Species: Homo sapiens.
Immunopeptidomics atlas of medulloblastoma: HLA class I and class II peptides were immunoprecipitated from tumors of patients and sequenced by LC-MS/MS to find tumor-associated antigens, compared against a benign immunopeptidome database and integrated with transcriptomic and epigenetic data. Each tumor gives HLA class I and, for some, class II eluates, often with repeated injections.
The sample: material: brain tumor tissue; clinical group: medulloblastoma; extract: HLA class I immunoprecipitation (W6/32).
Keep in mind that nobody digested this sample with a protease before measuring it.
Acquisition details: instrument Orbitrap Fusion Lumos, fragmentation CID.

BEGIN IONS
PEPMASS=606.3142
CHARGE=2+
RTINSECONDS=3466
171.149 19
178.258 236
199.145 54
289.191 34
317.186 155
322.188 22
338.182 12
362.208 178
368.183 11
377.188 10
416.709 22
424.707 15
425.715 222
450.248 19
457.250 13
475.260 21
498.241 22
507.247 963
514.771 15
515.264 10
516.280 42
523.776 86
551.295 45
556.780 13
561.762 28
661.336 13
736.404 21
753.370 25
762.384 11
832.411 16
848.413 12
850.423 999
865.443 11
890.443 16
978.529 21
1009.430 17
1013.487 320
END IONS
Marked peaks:
- y2, 322.19
- b3, 362.21
- y6-H2O 2+, 416.71
- y6 2+, 425.72
- y3, 450.25
- b8-H2O 2+, 514.77
- b8-NH3 2+, 515.26
- b8 2+, 523.78
- b6, 762.38
- y6-H2O, 832.41
- y6, 850.42
- b7, 890.44
Sequences that fit: {"FTIDVWQRF": "firm, 98%"}
Chemical formula: C59H82N14O14; Matched intensity: 43%; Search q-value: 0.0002; Source protein: Sodium/glucose cotransporter 4 (SLC5A9, Q2M3M2); Taxon: Homo sapiens; Neutral mass: 1210.614 Da